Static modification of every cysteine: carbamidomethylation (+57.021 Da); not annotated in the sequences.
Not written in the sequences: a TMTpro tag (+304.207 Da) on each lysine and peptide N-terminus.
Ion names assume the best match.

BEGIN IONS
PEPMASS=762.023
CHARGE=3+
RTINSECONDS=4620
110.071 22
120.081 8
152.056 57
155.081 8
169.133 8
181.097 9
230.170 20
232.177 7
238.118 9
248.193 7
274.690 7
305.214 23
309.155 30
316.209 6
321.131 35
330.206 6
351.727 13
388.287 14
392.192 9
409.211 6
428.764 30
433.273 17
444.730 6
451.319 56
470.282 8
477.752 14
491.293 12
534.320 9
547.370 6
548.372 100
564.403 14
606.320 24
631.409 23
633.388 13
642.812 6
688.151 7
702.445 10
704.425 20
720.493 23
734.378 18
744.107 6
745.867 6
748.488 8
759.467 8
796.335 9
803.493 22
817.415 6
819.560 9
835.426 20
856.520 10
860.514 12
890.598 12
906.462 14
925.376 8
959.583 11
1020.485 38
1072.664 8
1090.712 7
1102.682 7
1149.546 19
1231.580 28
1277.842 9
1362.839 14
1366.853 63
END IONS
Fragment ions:
  274.690 y2²⁺
  305.214 intact tag
  316.209 y3-H3PO4²⁺
  351.727 y4-H3PO4²⁺
  428.764 y6-H3PO4²⁺
  451.319 y1
  477.752 y6²⁺
  491.293 b1
  548.372 y2
  606.320 b2
  631.409 y3-H3PO4
  702.445 y4-H3PO4
  734.378 b3
  759.467 y5-H3PO4
  817.415 b4-H2O
  835.426 b4
  856.520 y6-H3PO4
  906.462 b5
  1149.546 b7
Suggested sequence: WDQTADQT[Phospho]PGAT[Phospho]PK, probability 0.98
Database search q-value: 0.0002
Protein: Splicing factor 3B subunit 1 (Sf3b1, Q99NB9)
Protein positions: 200-213
Organism: Mus musculus
Measured neutral mass: 2283.047 Da

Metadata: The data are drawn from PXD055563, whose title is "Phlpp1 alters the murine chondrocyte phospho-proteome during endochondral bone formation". Sample species: Mus musculus. The sample: material: chondrocytes; extract: phosphopeptide enriched (Fe-NTA); fraction: 03. The protease used was trypsin. Instrument for these spectra: Orbitrap Fusion Lumos.